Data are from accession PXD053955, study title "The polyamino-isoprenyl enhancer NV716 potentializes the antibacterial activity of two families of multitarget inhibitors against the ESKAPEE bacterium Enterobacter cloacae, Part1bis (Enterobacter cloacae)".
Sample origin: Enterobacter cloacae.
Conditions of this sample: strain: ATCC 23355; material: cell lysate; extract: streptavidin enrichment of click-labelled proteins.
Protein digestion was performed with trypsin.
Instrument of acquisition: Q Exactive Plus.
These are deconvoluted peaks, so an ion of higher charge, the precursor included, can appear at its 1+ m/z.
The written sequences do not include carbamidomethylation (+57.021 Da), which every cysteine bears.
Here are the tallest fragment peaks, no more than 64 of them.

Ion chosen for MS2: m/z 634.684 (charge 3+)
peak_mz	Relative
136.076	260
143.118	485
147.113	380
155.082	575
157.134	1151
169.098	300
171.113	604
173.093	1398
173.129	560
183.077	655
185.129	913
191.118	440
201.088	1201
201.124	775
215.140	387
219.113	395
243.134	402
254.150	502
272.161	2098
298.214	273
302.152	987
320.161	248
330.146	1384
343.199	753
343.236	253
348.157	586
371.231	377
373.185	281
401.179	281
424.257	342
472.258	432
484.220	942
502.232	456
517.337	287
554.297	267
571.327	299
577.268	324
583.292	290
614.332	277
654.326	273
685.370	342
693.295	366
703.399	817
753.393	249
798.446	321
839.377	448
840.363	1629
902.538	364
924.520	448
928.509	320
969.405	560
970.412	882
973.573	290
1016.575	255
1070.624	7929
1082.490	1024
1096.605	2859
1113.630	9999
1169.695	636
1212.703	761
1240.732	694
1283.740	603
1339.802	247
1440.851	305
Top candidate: unassigned
Precursor neutral mass: 1901.030 Da